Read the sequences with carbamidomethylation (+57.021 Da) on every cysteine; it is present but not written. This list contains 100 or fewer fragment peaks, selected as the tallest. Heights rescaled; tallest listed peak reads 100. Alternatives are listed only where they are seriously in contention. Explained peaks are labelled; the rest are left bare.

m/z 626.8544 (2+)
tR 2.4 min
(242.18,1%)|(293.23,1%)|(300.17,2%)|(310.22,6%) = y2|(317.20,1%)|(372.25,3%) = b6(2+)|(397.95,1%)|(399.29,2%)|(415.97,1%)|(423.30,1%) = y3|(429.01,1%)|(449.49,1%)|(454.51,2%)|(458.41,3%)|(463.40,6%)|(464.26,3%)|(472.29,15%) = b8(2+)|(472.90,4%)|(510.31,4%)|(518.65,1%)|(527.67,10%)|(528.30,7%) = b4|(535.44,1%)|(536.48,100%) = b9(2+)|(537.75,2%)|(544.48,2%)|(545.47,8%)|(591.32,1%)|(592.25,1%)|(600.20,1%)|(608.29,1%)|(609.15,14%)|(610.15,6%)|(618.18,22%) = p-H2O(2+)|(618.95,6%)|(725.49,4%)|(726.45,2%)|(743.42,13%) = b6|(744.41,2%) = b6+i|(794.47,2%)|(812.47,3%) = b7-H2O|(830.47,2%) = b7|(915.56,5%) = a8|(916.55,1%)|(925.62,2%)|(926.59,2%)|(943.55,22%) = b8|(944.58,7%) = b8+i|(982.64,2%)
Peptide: NRKESKSIKY - firm, 99%
Elemental formula: C54H93N17O17 | Calculated monoisotopic mass: 1251.6935 Da | Matched intensity: 67% | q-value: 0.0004 | Organism: Homo sapiens | Precursor neutral mass: 1251.694 Da | Order not fixed by the main ion series: N1-E4, S5-K6

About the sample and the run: Sample source (organism): Homo sapiens. Experimental condition: method: Orbitrap Fusion Lumos, chymotrypsin digest, CID. Digestion was done with chymotrypsin. The peptide ions were fragmented by CID. Fragment m/z values are accurate only to about 0.5.